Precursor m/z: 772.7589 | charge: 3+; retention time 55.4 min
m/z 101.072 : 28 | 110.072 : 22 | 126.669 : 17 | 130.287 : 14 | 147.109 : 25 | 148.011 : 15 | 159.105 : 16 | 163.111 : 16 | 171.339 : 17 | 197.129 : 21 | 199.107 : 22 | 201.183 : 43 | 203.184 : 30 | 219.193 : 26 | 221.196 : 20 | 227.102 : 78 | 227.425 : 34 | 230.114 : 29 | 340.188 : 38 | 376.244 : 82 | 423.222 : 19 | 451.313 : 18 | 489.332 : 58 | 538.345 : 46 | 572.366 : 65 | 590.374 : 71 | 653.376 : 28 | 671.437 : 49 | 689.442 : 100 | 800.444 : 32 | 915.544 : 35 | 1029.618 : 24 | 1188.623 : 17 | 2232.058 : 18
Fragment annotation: 199.107 [int PE-CO] | 227.102 [int PE] | 376.244 [b1] | 451.313 [y1] | 489.332 [b2] | 538.345 [y2] | 572.366 [b3-H2O] | 590.374 [b3] | 653.376 [y3] | 671.437 [b4-H2O] | 689.442 [b4] | 800.444 [y4] | 915.544 [b6]
Top candidate: (+304.21)-ALTVPELTQQMFDSK(+304.21), 99%
Molecular formula: C89[13C]14H170N24[15N]2O31S | Theoretical neutral mass: 2315.2656 Da | Mass error: -4.6 ppm | Backbone bonds with an ion: 9 of 14 | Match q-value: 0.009 | Neutral mass: 2315.255 Da

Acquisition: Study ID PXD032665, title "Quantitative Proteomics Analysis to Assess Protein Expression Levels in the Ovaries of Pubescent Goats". Sampled organism(s): Capra hircus. The sample: strain: Anhui white goat; material: ovary; itraq mix: prepubertal and pubertal ovaries. Digestion: trypsin. Data acquired on Q Exactive HF.